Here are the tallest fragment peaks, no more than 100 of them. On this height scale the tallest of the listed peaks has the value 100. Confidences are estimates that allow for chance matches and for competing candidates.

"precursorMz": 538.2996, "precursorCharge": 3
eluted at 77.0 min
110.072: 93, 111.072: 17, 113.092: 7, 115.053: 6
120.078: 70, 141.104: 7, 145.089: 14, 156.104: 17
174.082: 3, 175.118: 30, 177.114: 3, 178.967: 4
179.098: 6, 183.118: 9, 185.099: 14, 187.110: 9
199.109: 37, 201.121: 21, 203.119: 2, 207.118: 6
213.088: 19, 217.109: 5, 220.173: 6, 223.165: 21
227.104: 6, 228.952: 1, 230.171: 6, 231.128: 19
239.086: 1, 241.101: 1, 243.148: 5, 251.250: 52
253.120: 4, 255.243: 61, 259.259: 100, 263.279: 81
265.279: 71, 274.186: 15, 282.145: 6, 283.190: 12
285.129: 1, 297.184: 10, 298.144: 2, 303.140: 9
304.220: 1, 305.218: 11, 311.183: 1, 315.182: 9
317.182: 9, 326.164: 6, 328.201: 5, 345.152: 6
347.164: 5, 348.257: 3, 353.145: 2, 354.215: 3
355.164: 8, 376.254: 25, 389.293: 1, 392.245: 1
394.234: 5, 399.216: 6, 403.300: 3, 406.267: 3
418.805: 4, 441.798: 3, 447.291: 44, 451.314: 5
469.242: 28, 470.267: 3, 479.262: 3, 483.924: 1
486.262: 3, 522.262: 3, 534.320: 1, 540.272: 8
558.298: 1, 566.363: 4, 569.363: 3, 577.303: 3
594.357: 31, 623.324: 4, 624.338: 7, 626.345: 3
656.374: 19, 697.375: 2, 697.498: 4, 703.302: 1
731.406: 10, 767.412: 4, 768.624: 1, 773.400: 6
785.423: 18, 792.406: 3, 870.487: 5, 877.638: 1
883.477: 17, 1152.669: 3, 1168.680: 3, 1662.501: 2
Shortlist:
1. [TMTpro]-AAFHPEVAPDVR (0.99)
Mods: a TMTpro tag on the N-terminus | Mass error: +4.7 ppm | Explained intensity: 32% | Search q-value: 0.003 | Cleavage: one end was not made by the enzyme
Assignments: 110.072 (imm(H)) | 120.078 (imm(F)) | 175.118 (y1) | 274.186 (y2) | 348.257 (a1) | 376.254 (b1) | 447.291 (b2) | 469.242 (y4-NH3) | 479.262 (b6++) | 486.262 (y4) | 540.272 (y5-NH3) | 566.363 (a3) | 594.357 (b3) | 656.374 (y6) | 731.406 (b4) | 767.412 (y7-H2O) | 785.423 (y7)

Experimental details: The sample was taken from Cricetulus griseus. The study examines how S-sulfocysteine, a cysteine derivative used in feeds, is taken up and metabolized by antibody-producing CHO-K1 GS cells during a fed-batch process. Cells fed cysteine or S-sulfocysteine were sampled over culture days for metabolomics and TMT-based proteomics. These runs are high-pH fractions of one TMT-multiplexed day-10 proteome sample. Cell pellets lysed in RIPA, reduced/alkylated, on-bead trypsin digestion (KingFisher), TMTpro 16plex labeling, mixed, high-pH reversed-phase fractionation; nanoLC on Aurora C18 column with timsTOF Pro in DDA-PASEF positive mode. Experimental condition: run type: fraction series; strain: CHO-K1 GS; material: cells; extract: tryptic peptides, high pH reversed-phase fraction; fraction: fraction 2. Peptides were produced with trypsin as the protease. MS/MS acquired on timsTOF Pro.